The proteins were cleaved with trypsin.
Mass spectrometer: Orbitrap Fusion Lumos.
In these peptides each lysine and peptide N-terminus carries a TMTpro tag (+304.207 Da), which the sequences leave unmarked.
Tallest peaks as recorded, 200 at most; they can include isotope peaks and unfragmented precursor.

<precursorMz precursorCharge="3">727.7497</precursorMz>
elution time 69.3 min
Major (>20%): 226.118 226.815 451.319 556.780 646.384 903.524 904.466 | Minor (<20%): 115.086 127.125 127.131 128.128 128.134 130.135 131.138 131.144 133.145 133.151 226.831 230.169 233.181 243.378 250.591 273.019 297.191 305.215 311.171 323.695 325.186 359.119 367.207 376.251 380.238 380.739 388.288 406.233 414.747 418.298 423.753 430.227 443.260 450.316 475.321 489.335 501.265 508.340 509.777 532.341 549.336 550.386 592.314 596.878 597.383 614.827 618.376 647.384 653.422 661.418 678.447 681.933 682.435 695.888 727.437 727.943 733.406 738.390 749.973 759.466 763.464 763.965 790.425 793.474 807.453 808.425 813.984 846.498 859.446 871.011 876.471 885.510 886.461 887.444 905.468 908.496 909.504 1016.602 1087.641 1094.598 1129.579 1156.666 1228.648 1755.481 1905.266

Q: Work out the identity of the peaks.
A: y1 451.319, y2 550.386, y3 678.447, y4 793.474, y5 908.496, y7 1094.598, b1 376.251, b2 475.321, b3 532.341, b4 646.384, b5 759.466, b6 846.498, b7 903.524, b8 1016.602, b9 1087.641, y3-NH3 661.418, b7-H2O 885.510, b10-H2O 1156.666, int(DDQ) 359.119, whole tag 305.215, reporter ion 127.125, reporter ion 127.131, reporter ion 128.128, reporter ion 128.134, reporter ion 130.135, reporter ion 131.138, reporter ion 131.144, reporter ion 133.145, reporter ion 133.151, b4 isotope 647.384, y5 isotope 909.504

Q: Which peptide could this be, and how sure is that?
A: AVGNISGIASVDDQVK
Estimated probability: 0.99
Competing matches: nothing close

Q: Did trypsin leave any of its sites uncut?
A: There are none.